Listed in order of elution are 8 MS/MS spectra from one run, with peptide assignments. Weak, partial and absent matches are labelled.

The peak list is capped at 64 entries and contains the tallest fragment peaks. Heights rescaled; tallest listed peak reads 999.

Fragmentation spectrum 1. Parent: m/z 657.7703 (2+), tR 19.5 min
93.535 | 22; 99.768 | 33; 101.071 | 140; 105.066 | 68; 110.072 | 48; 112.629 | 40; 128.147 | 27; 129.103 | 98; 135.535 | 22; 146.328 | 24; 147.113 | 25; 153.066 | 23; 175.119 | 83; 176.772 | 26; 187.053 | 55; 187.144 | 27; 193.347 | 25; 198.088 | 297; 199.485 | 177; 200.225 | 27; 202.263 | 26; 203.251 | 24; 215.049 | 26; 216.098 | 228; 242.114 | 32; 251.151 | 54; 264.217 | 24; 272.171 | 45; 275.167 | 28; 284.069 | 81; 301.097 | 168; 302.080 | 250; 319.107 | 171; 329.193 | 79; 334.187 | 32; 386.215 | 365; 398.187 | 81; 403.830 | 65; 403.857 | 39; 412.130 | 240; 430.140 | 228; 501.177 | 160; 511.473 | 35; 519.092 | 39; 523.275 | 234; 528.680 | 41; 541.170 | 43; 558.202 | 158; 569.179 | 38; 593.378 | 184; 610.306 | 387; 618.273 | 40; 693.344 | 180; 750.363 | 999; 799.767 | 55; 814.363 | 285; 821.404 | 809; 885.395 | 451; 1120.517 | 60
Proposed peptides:
* C[+39.9949]ASQAGM[+15.9949]SHGGPR | more likely than not
Fragment matches: 101.071 = Imm-Q; 110.072 = Imm-H; 175.119 = y1; 187.053 = a2; 198.088 = internal-SQ-H2O; 215.049 = b2; 216.098 = internal-SQ; 272.171 = y2; 284.069 = b3-H2O; 302.080 = b3; 329.193 = y3; 386.215 = y4; 412.130 = b4-H2O; 430.140 = b4; 501.177 = b5; 523.275 = y5; 541.170 = b6-NH3; 558.202 = b6; 610.306 = y6; 693.344 = y7-CH4SO; 750.363 = y8-CH4SO; 814.363 = y8; 821.404 = y9-CH4SO; 885.395 = y9

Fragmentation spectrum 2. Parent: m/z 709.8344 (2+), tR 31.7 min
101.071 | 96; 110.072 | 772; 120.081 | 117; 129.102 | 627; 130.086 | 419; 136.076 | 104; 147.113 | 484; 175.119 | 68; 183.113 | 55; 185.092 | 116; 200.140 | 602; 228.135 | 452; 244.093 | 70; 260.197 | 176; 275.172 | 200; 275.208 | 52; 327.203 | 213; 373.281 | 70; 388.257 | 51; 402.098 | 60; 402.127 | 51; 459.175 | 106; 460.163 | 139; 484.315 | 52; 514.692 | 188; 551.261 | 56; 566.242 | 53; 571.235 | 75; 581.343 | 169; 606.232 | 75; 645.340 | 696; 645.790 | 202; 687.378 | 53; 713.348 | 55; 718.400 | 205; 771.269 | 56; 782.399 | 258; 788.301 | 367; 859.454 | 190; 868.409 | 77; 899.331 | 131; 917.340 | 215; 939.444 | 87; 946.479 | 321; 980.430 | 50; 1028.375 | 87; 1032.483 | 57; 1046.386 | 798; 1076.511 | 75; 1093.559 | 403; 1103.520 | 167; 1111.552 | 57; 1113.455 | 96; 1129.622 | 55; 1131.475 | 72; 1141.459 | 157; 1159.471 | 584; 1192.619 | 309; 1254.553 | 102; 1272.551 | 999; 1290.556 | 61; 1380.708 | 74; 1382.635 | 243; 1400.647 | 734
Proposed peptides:
* ENVHAAQEELLK with a calcium ion in place of two protons (+37.947 Da); the site is not settled | highly likely
Fragment matches: 101.071 = Imm-Q; 110.072 = Imm-H; 129.102 = y1-H2O; 130.086 = y1-NH3; 147.113 = y1; 244.093 = b2; 260.197 = y2; 373.281 = y3; 459.175 = b8 2+; 484.315 = y4-H2O; 514.692 = b9-H2O 2+; 551.261 = b5; 571.235 = b10-H2O 2+; 868.409 = y7; 899.331 = b8-H2O; 917.340 = b8; 939.444 = y8; 1028.375 = b9-H2O; 1046.386 = b9; 1076.511 = y9; 1131.475 = a10; 1141.459 = b10-H2O; 1159.471 = b10; 1254.553 = b11-H2O; 1272.551 = b11

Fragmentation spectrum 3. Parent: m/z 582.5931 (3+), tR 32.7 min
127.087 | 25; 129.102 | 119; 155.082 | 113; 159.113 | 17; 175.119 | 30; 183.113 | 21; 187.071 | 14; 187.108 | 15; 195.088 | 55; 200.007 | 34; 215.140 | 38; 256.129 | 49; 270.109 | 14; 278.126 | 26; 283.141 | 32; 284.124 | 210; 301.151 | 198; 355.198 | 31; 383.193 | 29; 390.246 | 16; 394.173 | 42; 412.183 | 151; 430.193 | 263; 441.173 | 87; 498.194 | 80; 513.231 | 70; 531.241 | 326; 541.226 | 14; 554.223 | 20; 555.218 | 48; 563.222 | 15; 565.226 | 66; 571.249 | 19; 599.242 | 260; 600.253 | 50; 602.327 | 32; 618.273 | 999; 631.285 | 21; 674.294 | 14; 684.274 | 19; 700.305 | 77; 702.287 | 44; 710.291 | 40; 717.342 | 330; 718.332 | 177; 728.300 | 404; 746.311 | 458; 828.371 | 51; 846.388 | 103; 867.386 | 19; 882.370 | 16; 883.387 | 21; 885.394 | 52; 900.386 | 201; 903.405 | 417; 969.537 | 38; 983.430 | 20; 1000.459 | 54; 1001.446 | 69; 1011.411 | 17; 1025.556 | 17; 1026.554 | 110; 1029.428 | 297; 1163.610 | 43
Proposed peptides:
* DSTHGTFPGEVSTEN[-17.0265]GK | more likely than not
Fragment matches: 127.087 = internal-PG-CO; 129.102 = y1-H2O; 155.082 = internal-PG; 187.071 = internal-GE; 187.108 = y2-NH3; 195.088 = internal-HG; 283.141 = y3-H2O; 284.124 = y3-NH3; 301.151 = y3; 383.193 = internal-PGEV; 412.183 = y4-H2O; 430.193 = y4; 441.173 = b4; 498.194 = b5; 513.231 = y5-H2O; 531.241 = y5; 571.249 = a6; 599.242 = b6; 618.273 = y6; 717.342 = y7; 728.300 = b7-H2O; 746.311 = b7; 828.371 = y8-H2O; 846.388 = y8; 882.370 = b9-H2O; 885.394 = y9-H2O; 900.386 = b9; 903.405 = y9; 983.430 = y10-NH3; 1000.459 = y10; 1011.411 = b10-H2O; 1029.428 = b10

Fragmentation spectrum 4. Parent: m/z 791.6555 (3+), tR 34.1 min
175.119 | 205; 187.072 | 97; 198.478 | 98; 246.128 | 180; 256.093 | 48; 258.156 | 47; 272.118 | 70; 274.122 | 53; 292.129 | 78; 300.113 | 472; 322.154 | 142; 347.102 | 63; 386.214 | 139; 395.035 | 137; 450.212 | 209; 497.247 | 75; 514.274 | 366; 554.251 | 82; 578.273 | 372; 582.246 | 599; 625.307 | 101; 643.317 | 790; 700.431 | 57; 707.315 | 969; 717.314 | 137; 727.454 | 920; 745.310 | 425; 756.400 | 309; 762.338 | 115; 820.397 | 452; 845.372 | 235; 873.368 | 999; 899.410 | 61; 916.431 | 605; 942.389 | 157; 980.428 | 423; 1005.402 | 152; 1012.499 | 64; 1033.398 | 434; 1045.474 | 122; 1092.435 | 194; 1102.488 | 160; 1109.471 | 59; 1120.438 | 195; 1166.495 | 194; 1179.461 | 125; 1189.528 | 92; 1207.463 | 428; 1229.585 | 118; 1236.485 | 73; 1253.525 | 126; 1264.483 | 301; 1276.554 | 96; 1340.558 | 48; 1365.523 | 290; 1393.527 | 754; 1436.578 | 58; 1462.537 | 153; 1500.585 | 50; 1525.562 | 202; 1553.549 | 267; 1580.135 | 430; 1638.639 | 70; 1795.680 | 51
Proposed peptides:
* C[+39.9949]RPGQYQC[+57.0215]SSGEC[+57.0215]IEQQM[+15.9949]R | more likely than not
Fragment matches: 175.119 = y1; 187.072 = internal-GE; 246.128 = internal-C[+57.0215]I-CO; 258.156 = y2-CH4SO; 272.118 = a2; 274.122 = internal-C[+57.0215]I; 292.129 = internal-QY; 300.113 = b2; 322.154 = y2; 347.102 = internal-GEC[+57.0215]; 386.214 = y3-CH4SO; 450.212 = y3; 514.274 = y4-CH4SO; 554.251 = a5; 578.273 = y4; 582.246 = b5; 643.317 = y5-CH4SO; 707.315 = y5; 717.314 = a6; 745.310 = b6; 756.400 = y6-CH4SO; 820.397 = y6; 845.372 = a7; 873.368 = b7; 916.431 = y7-CH4SO; 980.428 = y7; 1005.402 = a8; 1033.398 = b8; 1045.474 = y8-CH4SO; 1092.435 = a9; 1102.488 = y9-CH4SO; 1109.471 = y8; 1120.438 = b9; 1166.495 = y9; 1179.461 = a10; 1189.528 = y10-CH4SO; 1207.463 = b10; 1236.485 = a11; 1253.525 = y10; 1264.483 = b11; 1276.554 = y11-CH4SO; 1340.558 = y11; 1365.523 = a12; 1393.527 = b12; 1500.585 = y12; 1525.562 = a13; 1553.549 = b13; 1795.680 = b15

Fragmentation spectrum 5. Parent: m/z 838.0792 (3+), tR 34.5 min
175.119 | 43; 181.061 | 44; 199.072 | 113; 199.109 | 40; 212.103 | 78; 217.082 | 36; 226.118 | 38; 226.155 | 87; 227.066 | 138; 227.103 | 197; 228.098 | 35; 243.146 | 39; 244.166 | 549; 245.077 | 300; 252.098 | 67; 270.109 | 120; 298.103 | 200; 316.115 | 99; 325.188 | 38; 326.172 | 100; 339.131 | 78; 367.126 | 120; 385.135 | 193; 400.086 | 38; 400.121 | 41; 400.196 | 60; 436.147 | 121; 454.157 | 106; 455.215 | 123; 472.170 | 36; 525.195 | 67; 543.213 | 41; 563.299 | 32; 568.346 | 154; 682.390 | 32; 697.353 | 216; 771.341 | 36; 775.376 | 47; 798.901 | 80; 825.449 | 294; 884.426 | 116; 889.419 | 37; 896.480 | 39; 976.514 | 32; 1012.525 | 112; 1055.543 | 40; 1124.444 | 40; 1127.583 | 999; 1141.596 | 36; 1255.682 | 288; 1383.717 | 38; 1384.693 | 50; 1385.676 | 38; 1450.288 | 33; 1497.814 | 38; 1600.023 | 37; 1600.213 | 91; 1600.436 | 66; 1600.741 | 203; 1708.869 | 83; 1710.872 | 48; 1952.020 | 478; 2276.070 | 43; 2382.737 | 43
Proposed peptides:
* EDASSAPEVENKKPSFNNPNIPK | highly likely
Fragment matches: 199.109 = internal-PE-CO; 212.103 = internal-NP; 217.082 = a2; 226.155 = y2-H2O; 227.066 = b2-H2O; 227.103 = internal-PE; 243.146 = internal-NK; 244.166 = y2; 245.077 = b2; 298.103 = b3-H2O; 316.115 = b3; 325.188 = internal-PNI; 326.172 = internal-PEV; 385.135 = b4-H2O; 455.215 = internal-PEVE; 472.170 = b5-H2O; 568.346 = y5; 682.390 = y6; 697.353 = internal-PEVENK; 976.514 = y17 2+; 1012.525 = y9-H2O; 1055.543 = y19 2+; 1127.583 = y10; 1255.682 = y11; 1497.814 = y13; 1952.020 = y17

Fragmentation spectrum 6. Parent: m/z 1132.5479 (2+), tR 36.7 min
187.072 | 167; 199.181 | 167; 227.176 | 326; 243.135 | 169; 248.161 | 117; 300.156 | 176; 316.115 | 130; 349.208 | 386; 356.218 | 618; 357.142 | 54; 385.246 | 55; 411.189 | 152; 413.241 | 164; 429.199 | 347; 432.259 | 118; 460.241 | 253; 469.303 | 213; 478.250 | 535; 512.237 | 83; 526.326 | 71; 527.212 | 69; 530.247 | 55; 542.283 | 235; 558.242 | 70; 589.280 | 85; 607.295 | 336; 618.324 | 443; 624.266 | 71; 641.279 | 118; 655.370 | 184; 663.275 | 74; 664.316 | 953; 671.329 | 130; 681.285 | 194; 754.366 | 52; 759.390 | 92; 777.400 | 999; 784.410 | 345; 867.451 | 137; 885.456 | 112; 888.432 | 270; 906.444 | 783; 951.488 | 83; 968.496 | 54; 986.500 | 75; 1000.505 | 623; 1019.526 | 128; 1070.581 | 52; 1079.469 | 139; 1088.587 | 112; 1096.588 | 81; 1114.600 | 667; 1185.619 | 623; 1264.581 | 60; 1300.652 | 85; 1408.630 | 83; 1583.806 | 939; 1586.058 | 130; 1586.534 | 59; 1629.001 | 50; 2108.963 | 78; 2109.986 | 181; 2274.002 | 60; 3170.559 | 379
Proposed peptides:
* GPP[+15.9949]GPSGDP[+15.9949]GIDGKPGLDGESGLR | less likely
Fragment matches: 357.142 = internal-PSGD; 432.259 = y4; 527.212 = internal-P[+15.9949]GPSGD; 618.324 = y6; 663.275 = b8-H2O; 681.285 = b8; 885.456 = y9-H2O; 1000.505 = y10; 1079.469 = b12; 1185.619 = y12; 1264.581 = b14; 1300.652 = y13; 1583.806 = y16; 2109.986 = y22

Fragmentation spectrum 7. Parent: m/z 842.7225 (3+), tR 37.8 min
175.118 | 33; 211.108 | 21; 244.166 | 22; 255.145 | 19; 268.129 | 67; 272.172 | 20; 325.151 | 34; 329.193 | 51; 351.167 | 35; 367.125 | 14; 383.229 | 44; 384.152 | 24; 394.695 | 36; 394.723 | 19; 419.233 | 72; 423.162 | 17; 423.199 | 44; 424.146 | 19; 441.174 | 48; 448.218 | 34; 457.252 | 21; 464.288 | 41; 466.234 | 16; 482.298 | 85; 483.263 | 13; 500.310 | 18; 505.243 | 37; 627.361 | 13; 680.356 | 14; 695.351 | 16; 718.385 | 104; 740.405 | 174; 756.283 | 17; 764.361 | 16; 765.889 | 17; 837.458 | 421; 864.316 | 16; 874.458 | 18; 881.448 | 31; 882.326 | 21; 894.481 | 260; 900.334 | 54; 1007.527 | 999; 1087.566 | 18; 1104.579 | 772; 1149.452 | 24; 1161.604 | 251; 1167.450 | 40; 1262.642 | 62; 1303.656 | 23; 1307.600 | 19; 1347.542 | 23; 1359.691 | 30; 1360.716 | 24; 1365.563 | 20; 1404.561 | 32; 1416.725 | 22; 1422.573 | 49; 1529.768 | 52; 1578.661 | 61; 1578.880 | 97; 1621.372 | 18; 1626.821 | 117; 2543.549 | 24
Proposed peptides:
* GPNGDEGESGPP[+15.9949]GPTGPP[+15.9949]GPP[+15.9949]GLQGPR | highly likely
Fragment matches: 175.118 = y1; 211.108 = internal-PP[+15.9949]; 255.145 = y2-NH3; 268.129 = internal-GPP[+15.9949]; 272.172 = y2; 325.151 = internal-GPP[+15.9949]G; 329.193 = y3; 384.152 = internal-PNGD; 419.233 = y8 2+; 423.162 = b5-H2O; 424.146 = b5-NH3; 441.174 = b5; 457.252 = y4; 627.361 = y6; 680.356 = y14 2+; 740.405 = y7; 756.283 = b8; 837.458 = y8; 882.326 = b10-H2O; 894.481 = y9; 900.334 = b10; 1007.527 = y10; 1104.579 = y11; 1149.452 = b13-H2O; 1161.604 = y12; 1167.450 = b13; 1262.642 = y13; 1347.542 = b15-H2O; 1359.691 = y14; 1365.563 = b15; 1404.561 = b16-H2O; 1416.725 = y15; 1422.573 = b16; 1529.768 = y16; 1626.821 = y17

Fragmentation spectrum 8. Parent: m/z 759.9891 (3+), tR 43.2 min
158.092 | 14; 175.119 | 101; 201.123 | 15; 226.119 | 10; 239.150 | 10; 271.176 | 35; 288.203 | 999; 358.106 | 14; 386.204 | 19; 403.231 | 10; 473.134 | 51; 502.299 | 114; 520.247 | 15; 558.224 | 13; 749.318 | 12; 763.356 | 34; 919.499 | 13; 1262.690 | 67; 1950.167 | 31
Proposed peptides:
* FGPQPSFQM[+15.9949]TNDYNN[+0.9840]GSNSR | less likely
* FGPQP[+15.9949]SFQMTNDYNN[+0.9840]GSNSR | less likely
* FGP[+15.9949]QPSFQMTNDYNN[+0.9840]GSNSR | less likely
Fragment matches, assuming the first: 158.092 = y1-NH3; 175.119 = y1; 520.247 = y5; 749.318 = y7

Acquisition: Organism: Schistosoma mansoni. Adult worms perfused from mice at 45 days, fixed in RNAlater, microdissected; sonicated, RapiGest denaturation, reduction/alkylation, trypsin digestion; nano-LC-MS/MS DDA on Q Exactive HF, Orbitrap Fusion (CID/HCD) or Q Exactive (geLC). Enzyme used for proteolysis: trypsin.